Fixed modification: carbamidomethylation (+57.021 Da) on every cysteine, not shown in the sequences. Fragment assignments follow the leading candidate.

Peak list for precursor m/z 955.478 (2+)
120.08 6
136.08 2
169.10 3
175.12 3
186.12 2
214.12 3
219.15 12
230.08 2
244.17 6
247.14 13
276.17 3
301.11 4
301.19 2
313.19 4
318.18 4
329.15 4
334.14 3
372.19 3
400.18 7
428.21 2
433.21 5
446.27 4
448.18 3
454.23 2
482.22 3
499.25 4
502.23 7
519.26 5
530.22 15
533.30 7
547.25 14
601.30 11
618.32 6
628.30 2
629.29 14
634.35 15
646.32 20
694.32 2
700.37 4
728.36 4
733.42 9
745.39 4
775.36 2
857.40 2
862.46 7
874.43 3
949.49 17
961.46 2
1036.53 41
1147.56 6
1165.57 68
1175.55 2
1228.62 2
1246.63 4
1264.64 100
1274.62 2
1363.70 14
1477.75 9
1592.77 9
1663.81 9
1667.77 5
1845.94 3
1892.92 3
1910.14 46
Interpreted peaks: 175.12 is y1 +R; 276.17 is y2 +T; 446.27 is y4 +GL; 533.30 is y5 +S; 634.35 is y6 +T; 733.42 is y7 +V; 862.46 is y8 +E; 949.49 is y9 +S; 1036.53 is y10 +S; 1165.57 is y11 +E; 1264.64 is y12 +V; 1363.70 is y13 +V; 1477.75 is y14 +N; 1592.77 is y15 +D; 1663.81 is y16 +A; 247.14 is b2 +VF; 318.18 is b3 +A; 433.21 is b4 +D; 547.25 is b5 +N; 646.32 is b6 +V; 745.39 is b7 +V; 874.43 is b8 +E; 961.46 is b9 +S; 1147.56 is y11-H2O; 1246.63 is y12-H2O; 530.22 is b5-NH3; 628.30 is b6-H2O; 629.29 is b6-NH3; 728.36 is b7-NH3; 857.40 is b8-NH3; 219.15 is a2; 519.26 is a5; 618.32 is a6; 186.12 is internal-NV-CO; 214.12 is internal-NV; 230.08 is internal-DN; 301.11 is internal-ADN; 313.19 is internal-NVV; 329.15 is internal-DNV; 334.14 is internal-FAD; 400.18 is internal-ADNV; 428.21 is internal-DNVV; 448.18 is internal-FADN; 120.08 is F immonium
Assignment: VFADNVVESSEVTSGLTR
Confidence: 99%
Molecular formula: C81H132N22O31
Calculated monoisotopic mass: 1908.9429 Da
Backbone bonds with an ion: 15 of 17
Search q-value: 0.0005
Precursor neutral mass: 1908.941 Da
Stretches of unproven order: V1-F2, G15-L16

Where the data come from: Taxon: Nicotiana benthamiana. Recorded for this sample: material: leaf nuclear fractions and isolated Cajal bodies; extract: fluorescence-activated sorted nuclei and particles, crosslink reversed; method: label-free, Orbitrap Exploris 480, top20 HCD; pooled peak list. Proteins were digested with trypsin. Where isotope peaks gave a fragment's charge, it was converted to its singly charged m/z.